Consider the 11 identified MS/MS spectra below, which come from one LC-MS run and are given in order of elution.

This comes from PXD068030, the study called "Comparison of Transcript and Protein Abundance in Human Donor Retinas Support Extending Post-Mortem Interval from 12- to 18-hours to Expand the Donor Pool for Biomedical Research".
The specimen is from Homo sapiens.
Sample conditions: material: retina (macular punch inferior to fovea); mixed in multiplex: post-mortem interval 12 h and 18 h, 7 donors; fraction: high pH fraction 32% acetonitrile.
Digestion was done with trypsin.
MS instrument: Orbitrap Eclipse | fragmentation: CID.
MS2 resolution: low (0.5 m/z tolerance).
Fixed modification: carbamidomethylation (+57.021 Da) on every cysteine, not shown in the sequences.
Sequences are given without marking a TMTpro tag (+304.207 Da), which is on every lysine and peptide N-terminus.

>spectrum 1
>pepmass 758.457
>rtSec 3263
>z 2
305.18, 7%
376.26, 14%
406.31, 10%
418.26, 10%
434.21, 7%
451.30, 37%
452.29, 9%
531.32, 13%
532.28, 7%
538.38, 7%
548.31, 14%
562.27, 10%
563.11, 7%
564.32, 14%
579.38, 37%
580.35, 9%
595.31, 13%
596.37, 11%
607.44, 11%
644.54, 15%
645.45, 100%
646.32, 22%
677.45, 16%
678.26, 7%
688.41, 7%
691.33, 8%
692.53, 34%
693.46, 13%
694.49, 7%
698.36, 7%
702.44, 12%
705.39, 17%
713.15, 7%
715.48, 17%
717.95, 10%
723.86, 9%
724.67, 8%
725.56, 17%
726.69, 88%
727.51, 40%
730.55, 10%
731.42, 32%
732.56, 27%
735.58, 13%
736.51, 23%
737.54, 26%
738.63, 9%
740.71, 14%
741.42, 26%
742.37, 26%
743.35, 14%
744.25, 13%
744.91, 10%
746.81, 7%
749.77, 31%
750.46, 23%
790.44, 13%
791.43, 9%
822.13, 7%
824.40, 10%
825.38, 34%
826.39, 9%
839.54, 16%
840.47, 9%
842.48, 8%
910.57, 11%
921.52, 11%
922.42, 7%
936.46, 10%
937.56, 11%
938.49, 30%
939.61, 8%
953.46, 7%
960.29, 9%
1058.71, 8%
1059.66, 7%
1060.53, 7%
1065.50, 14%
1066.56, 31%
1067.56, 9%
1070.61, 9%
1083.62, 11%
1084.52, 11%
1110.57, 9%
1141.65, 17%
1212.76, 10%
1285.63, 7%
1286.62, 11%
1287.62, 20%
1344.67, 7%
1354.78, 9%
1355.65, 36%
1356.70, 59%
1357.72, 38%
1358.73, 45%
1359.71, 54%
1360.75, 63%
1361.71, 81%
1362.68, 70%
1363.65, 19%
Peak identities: {"451.30": "y1 +K", "538.38": "y2 +S", "595.31": "y3 +G", "726.69": "y4 +M", "839.54": "y5 +L", "1110.57": "y8 +TGI", "406.31": "b1 +T", "564.32": "b3 +TG", "677.45": "b4 +I", "790.44": "b5 +L", "921.52": "b6 +M", "1065.50": "b8 +GS", "434.21": "y1-NH3", "749.77": "precursor-H2O++", "452.29": "y1 13C", "678.26": "b4 13C", "727.51": "y4 13C", "840.47": "y5 13C", "922.42": "b6 13C"}
Sequence: TTGILMGSK (0.90)
Intensity explained: 19%
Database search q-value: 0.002
Protein: Endosome/lysosome-associated apoptosis and autophagy regulator family member 2 (ELAPOR2, A8MWY0)
Location: 261-269
Protein's organism: Homo sapiens
Neutral mass: 1514.899 Da

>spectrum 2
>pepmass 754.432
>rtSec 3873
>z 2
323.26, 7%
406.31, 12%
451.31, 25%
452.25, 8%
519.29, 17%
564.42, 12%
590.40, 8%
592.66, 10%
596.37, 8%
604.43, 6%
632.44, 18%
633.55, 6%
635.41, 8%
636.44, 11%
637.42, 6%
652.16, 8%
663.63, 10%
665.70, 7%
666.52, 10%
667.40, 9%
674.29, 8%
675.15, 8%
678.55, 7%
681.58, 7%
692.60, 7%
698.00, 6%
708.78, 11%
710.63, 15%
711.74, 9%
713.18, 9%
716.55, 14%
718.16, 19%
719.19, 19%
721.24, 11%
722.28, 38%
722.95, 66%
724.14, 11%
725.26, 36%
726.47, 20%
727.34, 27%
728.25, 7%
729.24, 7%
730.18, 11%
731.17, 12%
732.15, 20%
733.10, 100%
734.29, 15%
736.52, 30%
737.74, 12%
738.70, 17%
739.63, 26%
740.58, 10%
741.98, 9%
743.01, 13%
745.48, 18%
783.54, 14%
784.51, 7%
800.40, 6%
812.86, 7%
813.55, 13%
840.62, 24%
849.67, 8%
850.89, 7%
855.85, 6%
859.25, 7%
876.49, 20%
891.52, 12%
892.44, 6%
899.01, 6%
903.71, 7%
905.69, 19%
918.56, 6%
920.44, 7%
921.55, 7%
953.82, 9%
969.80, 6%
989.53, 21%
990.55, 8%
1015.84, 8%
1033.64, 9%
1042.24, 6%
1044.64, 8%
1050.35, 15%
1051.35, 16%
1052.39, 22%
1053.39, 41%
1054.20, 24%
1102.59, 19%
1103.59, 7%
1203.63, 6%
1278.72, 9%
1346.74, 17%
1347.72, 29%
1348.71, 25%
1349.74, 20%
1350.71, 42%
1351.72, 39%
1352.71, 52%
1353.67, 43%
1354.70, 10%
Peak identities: {"876.49": "y8", "989.53": "y9 +I", "1102.59": "y10 +L", "406.31": "b1 +T", "519.29": "b2 +L", "632.44": "b3 +I", "920.44": "b5 +QC", "1033.64": "b6 +L", "604.43": "a3", "745.48": "precursor-H2O++", "633.55": "b3 13C", "990.55": "y9 13C", "1103.59": "y10 13C"}
Sequence: TLIQCLGSVGR (0.90)
Intensity explained: 11%
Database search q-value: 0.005
Protein: Cullin-associated NEDD8-dissociated protein 2 (CAND2, O75155)
Location: 236-246
Protein's organism: Homo sapiens
Neutral mass: 1506.849 Da

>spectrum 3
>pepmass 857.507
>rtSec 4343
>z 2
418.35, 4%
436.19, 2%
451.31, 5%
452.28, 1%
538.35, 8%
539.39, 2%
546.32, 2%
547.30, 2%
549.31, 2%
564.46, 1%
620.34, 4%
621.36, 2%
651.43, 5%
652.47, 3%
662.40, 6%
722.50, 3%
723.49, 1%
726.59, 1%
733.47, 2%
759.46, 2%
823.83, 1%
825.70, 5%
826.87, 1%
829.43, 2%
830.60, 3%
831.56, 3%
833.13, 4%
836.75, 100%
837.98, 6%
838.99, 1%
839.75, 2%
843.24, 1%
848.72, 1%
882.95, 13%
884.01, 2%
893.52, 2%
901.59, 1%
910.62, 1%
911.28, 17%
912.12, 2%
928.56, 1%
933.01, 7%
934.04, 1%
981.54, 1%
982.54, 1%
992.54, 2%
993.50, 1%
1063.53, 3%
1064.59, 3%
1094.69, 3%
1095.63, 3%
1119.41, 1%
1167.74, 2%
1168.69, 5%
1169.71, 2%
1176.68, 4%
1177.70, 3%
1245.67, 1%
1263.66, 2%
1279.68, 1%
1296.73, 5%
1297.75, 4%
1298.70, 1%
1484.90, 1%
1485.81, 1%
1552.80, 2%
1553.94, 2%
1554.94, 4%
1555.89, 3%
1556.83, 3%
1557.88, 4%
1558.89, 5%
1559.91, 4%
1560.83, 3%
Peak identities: {"451.31": "y1 +K", "538.35": "y2 +S", "651.43": "y3 +L", "722.50": "y4 +A", "1094.69": "y7 +LCV", "1296.73": "y9 +SD", "418.35": "b1 +I", "620.34": "b3 +SD", "733.47": "b4 +L", "893.52": "b5 +C", "992.54": "b6 +V", "1063.53": "b7 +A", "1176.68": "b8 +L", "1263.66": "b9 +S", "452.28": "y1 13C", "539.39": "y2 13C", "621.36": "b3 13C", "723.49": "y4 13C", "993.50": "b6 13C", "1177.70": "b8 13C", "1297.75": "y9 13C"}
Sequence: ISDLCVALSK (0.90)
Intensity explained: 20%
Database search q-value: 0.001
Protein: Ubiquitin carboxyl-terminal hydrolase 11 (USP11, P51784)
Location: 522-531
Protein's organism: Homo sapiens
Neutral mass: 1712.999 Da

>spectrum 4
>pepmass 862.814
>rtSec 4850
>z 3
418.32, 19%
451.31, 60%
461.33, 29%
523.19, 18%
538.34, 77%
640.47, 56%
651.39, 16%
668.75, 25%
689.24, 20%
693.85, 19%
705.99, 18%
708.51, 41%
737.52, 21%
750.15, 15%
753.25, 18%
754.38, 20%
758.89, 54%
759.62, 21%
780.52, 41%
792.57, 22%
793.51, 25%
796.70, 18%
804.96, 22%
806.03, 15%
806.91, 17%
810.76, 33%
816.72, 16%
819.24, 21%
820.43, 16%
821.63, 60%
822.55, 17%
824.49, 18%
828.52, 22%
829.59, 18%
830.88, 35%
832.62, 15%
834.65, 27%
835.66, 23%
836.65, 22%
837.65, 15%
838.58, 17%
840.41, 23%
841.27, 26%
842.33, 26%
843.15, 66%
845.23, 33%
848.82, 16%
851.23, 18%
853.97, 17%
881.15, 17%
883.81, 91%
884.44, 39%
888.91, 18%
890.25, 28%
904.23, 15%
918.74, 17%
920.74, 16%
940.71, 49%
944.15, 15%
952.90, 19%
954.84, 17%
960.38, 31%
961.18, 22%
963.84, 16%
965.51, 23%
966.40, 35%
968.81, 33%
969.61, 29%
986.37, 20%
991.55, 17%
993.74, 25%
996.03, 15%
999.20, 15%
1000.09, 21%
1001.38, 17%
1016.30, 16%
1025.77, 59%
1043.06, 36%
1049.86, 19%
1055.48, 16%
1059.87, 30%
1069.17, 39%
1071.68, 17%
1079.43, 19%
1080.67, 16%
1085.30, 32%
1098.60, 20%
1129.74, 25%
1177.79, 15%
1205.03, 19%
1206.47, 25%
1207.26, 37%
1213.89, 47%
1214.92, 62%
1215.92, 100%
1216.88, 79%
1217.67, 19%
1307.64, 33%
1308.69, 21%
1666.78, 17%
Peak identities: {"780.52": "y6", "966.40": "y8 +GE", "1079.43": "y9 +L", "1307.64": "y11 +PM", "1049.86": "y15++", "1085.30": "y16++ +A", "418.32": "b1 +I", "640.47": "b6++", "754.38": "b8++ +PM", "810.76": "b9++ +L", "904.23": "b11++ +GE", "954.84": "b12++ +T", "461.33": "a2 or b3++", "1308.69": "y11 13C"}
Sequence: IAKPFNPMLGETFELDR (0.90)
Intensity explained: 14%
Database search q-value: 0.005
Protein: Oxysterol-binding protein 2 (OSBP2, Q969R2)
Location: 595-611
Protein's organism: Homo sapiens
Neutral mass: 2585.420 Da

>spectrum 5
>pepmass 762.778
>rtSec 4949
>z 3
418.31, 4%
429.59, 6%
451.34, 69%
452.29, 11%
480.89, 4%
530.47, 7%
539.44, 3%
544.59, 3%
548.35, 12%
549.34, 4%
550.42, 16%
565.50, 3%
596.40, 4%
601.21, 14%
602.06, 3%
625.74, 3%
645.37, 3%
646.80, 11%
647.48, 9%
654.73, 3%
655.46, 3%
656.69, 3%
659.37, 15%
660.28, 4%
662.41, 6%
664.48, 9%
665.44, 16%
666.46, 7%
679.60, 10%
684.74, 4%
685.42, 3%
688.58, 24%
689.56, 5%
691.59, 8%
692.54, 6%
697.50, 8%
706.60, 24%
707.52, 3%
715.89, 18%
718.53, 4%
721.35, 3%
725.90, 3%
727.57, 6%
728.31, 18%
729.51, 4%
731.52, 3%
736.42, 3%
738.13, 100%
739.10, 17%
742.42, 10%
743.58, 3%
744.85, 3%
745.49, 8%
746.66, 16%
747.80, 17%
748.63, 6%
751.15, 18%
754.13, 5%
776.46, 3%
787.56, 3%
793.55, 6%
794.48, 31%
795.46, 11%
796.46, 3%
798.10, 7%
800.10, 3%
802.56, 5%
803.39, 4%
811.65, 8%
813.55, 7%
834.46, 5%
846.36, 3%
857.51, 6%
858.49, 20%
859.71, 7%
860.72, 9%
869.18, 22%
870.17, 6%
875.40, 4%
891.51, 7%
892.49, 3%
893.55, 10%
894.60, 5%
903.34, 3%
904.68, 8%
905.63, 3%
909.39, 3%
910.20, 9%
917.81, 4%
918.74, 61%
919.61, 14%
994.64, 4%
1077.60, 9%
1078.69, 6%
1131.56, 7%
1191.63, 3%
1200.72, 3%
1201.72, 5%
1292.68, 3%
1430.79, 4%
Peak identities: {"451.34": "y1 +K", "550.42": "y2 +V", "665.44": "y3 +D", "794.48": "y4 +E", "893.55": "y5 +V", "994.64": "y6 +T", "418.31": "b1 +I", "565.50": "b2 +F", "664.48": "b3 +V", "891.51": "b6 +GGL", "1292.68": "b10", "646.80": "b10++", "811.65": "b13++ +TVE", "869.18": "b14++ +D", "918.74": "b15++ +V", "776.46": "y4-H2O", "688.58": "b11-H2O++", "738.13": "b12-H2O++", "548.35": "y7++ or b2-NH3", "1077.60": "b8 or y7-H2O", "452.29": "y1 13C", "666.46": "y3 13C", "795.46": "y4 13C", "892.49": "b6 13C", "894.60": "y5 13C"}
Sequence: IFVGGLSVNTTVEDVK (0.99)
Intensity explained: 48%
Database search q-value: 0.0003
Protein: RNA-binding protein Musashi homolog 1 (MSI1, O43347)
Location: 111-126
Protein's organism: Homo sapiens
Neutral mass: 2285.312 Da

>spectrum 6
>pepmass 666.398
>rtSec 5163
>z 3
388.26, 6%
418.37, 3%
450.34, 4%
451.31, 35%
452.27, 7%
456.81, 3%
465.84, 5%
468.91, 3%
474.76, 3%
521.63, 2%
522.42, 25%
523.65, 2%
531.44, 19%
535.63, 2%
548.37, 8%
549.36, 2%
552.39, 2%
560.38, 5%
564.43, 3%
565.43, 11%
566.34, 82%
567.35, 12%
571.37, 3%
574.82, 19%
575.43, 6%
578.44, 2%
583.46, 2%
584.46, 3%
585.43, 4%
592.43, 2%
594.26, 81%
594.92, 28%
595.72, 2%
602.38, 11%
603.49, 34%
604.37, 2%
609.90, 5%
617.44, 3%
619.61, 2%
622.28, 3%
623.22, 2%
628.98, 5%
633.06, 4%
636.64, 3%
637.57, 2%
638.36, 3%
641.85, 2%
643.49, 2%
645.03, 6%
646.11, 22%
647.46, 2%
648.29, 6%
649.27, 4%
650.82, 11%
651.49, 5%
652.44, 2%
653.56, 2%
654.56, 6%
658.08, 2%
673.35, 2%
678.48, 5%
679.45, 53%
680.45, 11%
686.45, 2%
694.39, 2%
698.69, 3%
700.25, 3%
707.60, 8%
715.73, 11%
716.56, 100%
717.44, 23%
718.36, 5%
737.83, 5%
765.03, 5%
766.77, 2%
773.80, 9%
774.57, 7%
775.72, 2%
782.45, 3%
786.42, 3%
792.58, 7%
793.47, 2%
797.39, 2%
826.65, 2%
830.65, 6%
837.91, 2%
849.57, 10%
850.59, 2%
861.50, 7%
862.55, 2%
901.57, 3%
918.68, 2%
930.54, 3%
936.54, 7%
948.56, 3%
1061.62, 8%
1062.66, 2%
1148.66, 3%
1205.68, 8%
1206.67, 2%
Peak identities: {"451.31": "y1 +K", "566.34": "y2 +D", "679.45": "y3 +L", "792.58": "y4 +I", "849.57": "y5 +G", "936.54": "y6 +S", "418.37": "b1 +I", "861.50": "b6", "948.56": "b7 +S", "1061.62": "b8 +L", "531.44": "b8++", "1148.66": "b9 +S", "574.82": "b9++", "1205.68": "b10 +G", "603.49": "b10++", "716.56": "b12++ +IL", "773.80": "b13++ +D", "548.37": "y2-H2O", "930.54": "b7-H2O", "522.42": "b8-H2O++", "594.26": "b10-H2O++", "650.82": "b11-H2O++", "452.27": "y1 13C", "549.36": "y2-H2O 13C", "567.35": "y2 13C", "680.45": "y3 13C", "793.47": "y4 13C", "850.59": "y5 13C", "862.55": "b6 13C", "1062.66": "b8 13C"}
Sequence: IDLAGSSLSGILDK (0.99)
Intensity explained: 65%
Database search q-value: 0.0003
Protein: SH3 domain-containing kinase-binding protein 1 (SH3KBP1, Q96B97)
Location: 439-452
Protein's organism: Homo sapiens
Neutral mass: 1996.172 Da

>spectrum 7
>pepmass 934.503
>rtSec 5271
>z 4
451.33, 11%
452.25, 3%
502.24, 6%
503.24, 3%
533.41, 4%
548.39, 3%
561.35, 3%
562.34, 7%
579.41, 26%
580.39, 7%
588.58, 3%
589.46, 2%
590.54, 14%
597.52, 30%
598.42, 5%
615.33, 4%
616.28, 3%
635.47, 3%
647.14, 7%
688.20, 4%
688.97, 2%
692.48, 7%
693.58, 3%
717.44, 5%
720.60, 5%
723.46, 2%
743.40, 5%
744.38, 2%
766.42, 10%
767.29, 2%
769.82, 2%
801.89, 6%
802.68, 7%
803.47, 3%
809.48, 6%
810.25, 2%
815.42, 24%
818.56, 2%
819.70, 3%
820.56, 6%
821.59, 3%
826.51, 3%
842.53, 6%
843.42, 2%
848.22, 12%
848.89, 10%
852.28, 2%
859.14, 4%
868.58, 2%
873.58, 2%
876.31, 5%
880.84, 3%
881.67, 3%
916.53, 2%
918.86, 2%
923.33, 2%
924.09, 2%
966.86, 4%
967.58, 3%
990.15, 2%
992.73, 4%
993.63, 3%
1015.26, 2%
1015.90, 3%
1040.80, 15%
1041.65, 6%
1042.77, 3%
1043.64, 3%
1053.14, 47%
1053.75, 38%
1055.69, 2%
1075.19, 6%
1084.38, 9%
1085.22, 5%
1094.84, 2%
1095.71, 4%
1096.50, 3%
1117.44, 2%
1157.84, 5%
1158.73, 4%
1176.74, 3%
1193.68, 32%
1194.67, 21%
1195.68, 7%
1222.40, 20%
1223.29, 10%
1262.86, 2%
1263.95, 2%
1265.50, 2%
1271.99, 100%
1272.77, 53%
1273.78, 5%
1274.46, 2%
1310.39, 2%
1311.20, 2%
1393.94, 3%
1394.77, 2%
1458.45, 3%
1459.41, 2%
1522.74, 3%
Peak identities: {"451.33": "y1 +K", "579.41": "y2 +Q", "692.48": "y3 +I", "820.56": "y4 +Q", "1193.68": "y7 +PFE", "597.52": "y7++", "590.54": "b5++", "1040.80": "b12++", "1084.38": "b13++ +S", "1222.40": "b15++ +FE", "1271.99": "b16++ +V", "561.35": "y2-H2O", "562.34": "y2-NH3", "452.25": "y1 13C", "580.39": "y2 13C", "693.58": "y3 13C", "821.59": "y4 13C", "1194.67": "y7 13C"}
Sequence: KNTLNPYYNESFSFEVPFEQIQK (0.99)
Intensity explained: 41%
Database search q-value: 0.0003
Protein: Synaptotagmin-1 (SYT1, P21579)
Location: 333-355
Protein's organism: Homo sapiens
Neutral mass: 3733.983 Da

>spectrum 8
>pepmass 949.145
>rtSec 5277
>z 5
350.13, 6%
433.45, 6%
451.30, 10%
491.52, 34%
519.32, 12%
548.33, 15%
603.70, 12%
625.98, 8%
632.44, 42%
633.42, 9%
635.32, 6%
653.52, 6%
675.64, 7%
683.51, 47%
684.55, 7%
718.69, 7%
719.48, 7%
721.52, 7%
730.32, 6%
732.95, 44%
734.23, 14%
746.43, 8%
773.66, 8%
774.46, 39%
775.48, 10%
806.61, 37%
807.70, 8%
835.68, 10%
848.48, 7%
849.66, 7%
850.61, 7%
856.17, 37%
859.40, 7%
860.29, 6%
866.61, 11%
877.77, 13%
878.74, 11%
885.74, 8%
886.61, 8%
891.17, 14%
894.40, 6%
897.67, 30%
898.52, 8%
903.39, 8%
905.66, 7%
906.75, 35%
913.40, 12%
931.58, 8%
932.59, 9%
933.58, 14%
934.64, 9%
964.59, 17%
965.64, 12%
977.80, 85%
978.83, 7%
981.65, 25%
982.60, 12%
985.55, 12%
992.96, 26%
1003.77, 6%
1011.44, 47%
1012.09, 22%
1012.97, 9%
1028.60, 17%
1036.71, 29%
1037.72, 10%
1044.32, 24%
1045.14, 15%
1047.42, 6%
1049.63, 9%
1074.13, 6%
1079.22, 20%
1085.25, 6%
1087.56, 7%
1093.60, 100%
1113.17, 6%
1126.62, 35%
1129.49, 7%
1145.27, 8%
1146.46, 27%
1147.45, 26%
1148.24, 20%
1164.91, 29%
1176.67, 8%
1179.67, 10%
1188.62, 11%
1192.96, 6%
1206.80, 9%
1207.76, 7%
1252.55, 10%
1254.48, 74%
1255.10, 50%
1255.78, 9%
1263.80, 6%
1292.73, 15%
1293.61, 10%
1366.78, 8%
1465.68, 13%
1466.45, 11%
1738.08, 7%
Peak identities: {"451.30": "y1 +K", "548.33": "y2 +P", "774.46": "y4 +PE", "1206.80": "y5 +K", "653.52": "y6++ +V", "746.43": "y7++ +W", "931.58": "y10++ +EIQ", "1036.71": "y12++ +PI", "1465.68": "y17++", "977.80": "y17+++", "1011.44": "y18+++ +T", "1093.60": "y20+++ +FV", "1126.62": "y21+++ +V", "1164.91": "y22+++ +D", "1254.48": "y25+++ +PTA", "519.32": "b2 +TL", "632.44": "b3 +L", "866.61": "b5 +PH", "981.65": "b6 +D", "1179.67": "b8 +PT", "625.98": "b9++ +A", "683.51": "b10++ +D", "732.95": "b11++ +V", "806.61": "b12++ +F", "856.17": "b13++ +V", "906.75": "b14++ +T", "891.17": "b19+++", "1146.46": "b25+++", "848.48": "b5-H2O", "491.52": "b6++ or a2", "1188.62": "y23+++ or y5-H2O", "633.42": "b3 13C", "775.48": "y4 13C", "982.60": "b6 13C", "1207.76": "y5 13C"}
Sequence: TLLPHDPTADVFVTPAEEKPIEIQWVKPEPK (0.99)
Intensity explained: 57%
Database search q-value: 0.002
Protein: Ribosome biogenesis protein BRX1 homolog (BRIX1, Q8TDN6)
Location: 296-326
Protein's organism: Homo sapiens
Neutral mass: 4740.689 Da

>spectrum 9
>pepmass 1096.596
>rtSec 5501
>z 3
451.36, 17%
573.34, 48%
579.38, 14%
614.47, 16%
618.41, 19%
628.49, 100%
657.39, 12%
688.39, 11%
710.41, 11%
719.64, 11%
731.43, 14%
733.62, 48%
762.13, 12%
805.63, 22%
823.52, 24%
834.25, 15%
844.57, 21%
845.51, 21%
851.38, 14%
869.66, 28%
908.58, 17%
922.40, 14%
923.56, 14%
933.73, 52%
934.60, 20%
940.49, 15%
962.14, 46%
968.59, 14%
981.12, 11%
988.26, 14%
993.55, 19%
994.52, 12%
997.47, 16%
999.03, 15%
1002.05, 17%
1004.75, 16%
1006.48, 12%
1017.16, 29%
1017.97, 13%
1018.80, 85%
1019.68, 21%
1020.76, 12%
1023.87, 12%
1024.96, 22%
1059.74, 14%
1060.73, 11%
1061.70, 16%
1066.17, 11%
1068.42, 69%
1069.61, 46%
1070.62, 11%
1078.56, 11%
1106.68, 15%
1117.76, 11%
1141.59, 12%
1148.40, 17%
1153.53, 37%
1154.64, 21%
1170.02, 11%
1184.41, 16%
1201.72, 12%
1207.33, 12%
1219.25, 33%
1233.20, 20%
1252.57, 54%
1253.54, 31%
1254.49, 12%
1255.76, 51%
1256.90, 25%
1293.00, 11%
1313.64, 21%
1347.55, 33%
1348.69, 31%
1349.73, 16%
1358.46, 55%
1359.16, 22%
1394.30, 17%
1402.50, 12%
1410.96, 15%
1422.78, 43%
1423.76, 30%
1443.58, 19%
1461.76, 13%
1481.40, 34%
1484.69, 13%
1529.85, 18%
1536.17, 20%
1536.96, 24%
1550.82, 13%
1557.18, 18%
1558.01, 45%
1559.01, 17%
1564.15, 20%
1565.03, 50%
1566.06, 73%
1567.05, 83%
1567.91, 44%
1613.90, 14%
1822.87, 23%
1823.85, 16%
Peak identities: {"573.34": "y5", "688.39": "y6 +D", "851.38": "y7 +Y", "922.40": "y8 +A", "993.55": "y9 +A", "1153.53": "y10 +C", "1252.57": "y11 +V", "1422.78": "y13 +GI", "1550.82": "y14 +Q", "1822.87": "y18", "968.59": "y19++ +I", "1017.16": "y20++ +P", "1233.20": "y21++ +K", "1410.96": "y24++ +QNL", "710.41": "b3 +YQN", "823.52": "b4 +L", "1255.76": "b5 +K", "628.49": "b5++", "733.62": "b7++ +PI", "762.13": "b8++ +G", "805.63": "b9++ +S", "869.66": "b11++ +GA", "933.73": "b12++ +Q", "962.14": "b13++ +G", "1018.80": "b14++ +I", "1068.42": "b15++ +V", "1148.40": "b16++ +C", "1219.25": "b18++ +AA", "1358.46": "b20++ +YD", "1443.58": "b22++ +AV", "994.52": "y9 13C", "1154.64": "y10 13C", "1253.54": "y11 13C", "1256.90": "b5 13C", "1423.76": "y13 13C", "1823.85": "y18 13C"}
Sequence: YQNLKPIGSGAQGIVCAAYDAVLDR (0.99)
Intensity explained: 48%
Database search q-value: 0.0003
Protein: Mitogen-activated protein kinase 10 (MAPK10, P53779)
Location: 64-88
Protein's organism: Homo sapiens
Neutral mass: 3286.766 Da

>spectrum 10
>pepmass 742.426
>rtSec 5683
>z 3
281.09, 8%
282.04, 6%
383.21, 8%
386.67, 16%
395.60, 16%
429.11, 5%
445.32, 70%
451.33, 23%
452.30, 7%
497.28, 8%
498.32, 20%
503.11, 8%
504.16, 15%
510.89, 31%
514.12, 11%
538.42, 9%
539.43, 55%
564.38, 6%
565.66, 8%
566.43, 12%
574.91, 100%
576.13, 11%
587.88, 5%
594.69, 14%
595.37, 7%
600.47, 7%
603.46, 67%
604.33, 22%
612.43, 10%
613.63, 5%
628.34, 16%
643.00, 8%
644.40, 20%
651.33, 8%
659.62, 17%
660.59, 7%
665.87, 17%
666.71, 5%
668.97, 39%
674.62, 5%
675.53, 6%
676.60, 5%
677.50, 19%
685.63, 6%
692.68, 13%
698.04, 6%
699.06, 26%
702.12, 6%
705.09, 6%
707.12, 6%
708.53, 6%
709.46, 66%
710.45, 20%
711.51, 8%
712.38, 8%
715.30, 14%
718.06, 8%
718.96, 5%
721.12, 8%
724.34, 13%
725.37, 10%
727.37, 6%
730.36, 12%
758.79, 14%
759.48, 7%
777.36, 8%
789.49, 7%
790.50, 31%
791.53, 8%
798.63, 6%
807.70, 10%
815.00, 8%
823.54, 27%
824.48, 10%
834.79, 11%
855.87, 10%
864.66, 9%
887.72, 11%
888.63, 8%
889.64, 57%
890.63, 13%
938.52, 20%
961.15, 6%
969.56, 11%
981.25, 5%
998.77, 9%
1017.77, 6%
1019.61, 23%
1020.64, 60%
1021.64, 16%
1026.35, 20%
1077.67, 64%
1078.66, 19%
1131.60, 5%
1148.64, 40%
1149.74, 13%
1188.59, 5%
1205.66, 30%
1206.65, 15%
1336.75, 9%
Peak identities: {"498.32": "y4", "612.43": "y5 +N", "709.46": "y6 +P", "823.54": "y7 +N", "938.52": "y8 +D", "1148.64": "y10 +PL", "574.91": "y10++", "1205.66": "y11 +G", "603.46": "y11++", "1336.75": "y12 +M", "668.97": "y12++", "677.50": "b4", "790.50": "b5 +L", "889.64": "b6 +V", "1020.64": "b7 +M", "510.89": "b7++", "1077.67": "b8 +G", "539.43": "b8++", "587.88": "b9++ +P", "644.40": "b10++ +L", "702.12": "b11++ +D", "807.70": "b13++ +NP", "864.66": "b14++ +N", "969.56": "b16++ +PI", "1026.35": "b17++ +L", "595.37": "y5-NH3", "1131.60": "y10-NH3", "798.63": "b13-H2O++", "445.32": "b2-H2O or b6++", "710.45": "y6 13C", "791.53": "b5 13C", "824.48": "y7 13C", "890.63": "b6 13C", "1021.64": "b7 13C", "1078.66": "b8 13C", "1149.74": "y10 13C", "1206.65": "y11 13C"}
Sequence: SALTLVMGPLDNPNPILR (0.99)
Intensity explained: 62%
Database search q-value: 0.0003
Protein: HEAT repeat-containing protein 5B (HEATR5B, Q9P2D3)
Location: 852-869
Protein's organism: Homo sapiens
Neutral mass: 2224.256 Da

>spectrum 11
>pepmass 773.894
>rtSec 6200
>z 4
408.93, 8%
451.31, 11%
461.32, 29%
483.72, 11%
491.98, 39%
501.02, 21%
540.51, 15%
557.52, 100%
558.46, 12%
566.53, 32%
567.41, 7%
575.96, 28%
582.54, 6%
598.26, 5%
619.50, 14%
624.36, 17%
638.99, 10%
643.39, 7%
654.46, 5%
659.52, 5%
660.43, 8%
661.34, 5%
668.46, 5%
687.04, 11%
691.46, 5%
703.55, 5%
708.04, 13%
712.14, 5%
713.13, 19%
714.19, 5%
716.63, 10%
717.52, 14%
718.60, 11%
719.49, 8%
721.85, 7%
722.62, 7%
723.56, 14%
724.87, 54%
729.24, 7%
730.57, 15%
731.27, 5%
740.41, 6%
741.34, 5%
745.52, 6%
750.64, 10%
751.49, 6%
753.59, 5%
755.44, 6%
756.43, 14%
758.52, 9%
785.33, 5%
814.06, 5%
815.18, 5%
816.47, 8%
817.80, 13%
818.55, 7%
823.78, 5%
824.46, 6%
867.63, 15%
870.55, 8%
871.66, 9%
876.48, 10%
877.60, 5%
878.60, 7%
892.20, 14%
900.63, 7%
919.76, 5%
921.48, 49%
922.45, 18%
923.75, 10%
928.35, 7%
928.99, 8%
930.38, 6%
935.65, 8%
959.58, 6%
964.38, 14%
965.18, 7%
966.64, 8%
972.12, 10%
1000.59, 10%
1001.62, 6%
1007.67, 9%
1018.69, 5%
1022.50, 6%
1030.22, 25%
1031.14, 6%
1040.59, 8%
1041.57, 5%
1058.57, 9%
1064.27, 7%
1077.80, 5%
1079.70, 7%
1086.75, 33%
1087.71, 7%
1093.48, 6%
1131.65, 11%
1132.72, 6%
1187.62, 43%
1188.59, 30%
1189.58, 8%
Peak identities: {"624.36": "y5", "723.56": "y6 +V", "824.46": "y7 +T", "921.48": "y8 +P", "461.32": "y8++", "972.12": "y17++", "1007.67": "y18++ +A", "1064.27": "y19++ +I", "654.46": "b3 +TTF", "867.63": "b5 +VN", "966.64": "b6 +V", "1079.70": "b7 +I", "1030.22": "b16++", "1086.75": "b17++ +I", "922.45": "y8 13C"}
Sequence: TTFVNVIASGQFNEDMIPTVGFNMR (0.90)
Intensity explained: 21%
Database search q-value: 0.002
Protein: ADP-ribosylation factor-like protein 8A (ARL8A, Q96BM9)
Location: 34-58
Protein's organism: Homo sapiens
Neutral mass: 3091.547 Da